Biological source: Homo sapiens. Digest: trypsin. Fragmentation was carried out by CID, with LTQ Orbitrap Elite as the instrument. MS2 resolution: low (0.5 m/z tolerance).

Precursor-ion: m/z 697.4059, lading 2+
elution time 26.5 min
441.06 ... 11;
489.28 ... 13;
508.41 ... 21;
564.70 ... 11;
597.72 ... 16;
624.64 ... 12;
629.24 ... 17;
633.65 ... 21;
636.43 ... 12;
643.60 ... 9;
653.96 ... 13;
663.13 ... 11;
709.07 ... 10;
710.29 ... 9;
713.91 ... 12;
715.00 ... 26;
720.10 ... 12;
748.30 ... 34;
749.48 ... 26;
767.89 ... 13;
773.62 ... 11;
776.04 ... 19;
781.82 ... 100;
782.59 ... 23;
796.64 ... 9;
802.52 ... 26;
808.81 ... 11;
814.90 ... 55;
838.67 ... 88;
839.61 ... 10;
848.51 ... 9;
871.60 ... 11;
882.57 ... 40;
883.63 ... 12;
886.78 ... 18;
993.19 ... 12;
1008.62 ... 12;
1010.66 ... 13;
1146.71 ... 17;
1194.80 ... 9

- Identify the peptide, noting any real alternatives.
  KAALKTASDFITK
Reliability: 99%

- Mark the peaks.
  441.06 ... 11 ?;
489.28 ... 13 ?;
508.41 ... 21 y4;
564.70 ... 11 ?;
597.72 ... 16 ?;
624.64 ... 12 b12(2+) or y12-18(2+);
629.24 ... 17 ?;
633.65 ... 21 y12(2+);
636.43 ... 12 ?;
643.60 ... 9 ?;
653.96 ... 13 ?;
663.13 ... 11 ?;
709.07 ... 10 ?;
710.29 ... 9 ?;
713.91 ... 12 ?;
715.00 ... 26 ?;
720.10 ... 12 ?;
748.30 ... 34 ?;
749.48 ... 26 ?;
767.89 ... 13 ?;
773.62 ... 11 ?;
776.04 ... 19 ?;
781.82 ... 100 ?;
782.59 ... 23 ?;
796.64 ... 9 ?;
802.52 ... 26 ?;
808.81 ... 11 ?;
814.90 ... 55 ?;
838.67 ... 88 ?;
839.61 ... 10 ?;
848.51 ... 9 ?;
871.60 ... 11 ?;
882.57 ... 40 y8;
883.63 ... 12 y8+i;
886.78 ... 18 ?;
993.19 ... 12 ?;
1008.62 ... 12 ?;
1010.66 ... 13 y9;
1146.71 ... 17 b11;
1194.80 ... 9 y11

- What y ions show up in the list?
  y4, y8, y9, y11 and y12.

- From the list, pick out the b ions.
  b11.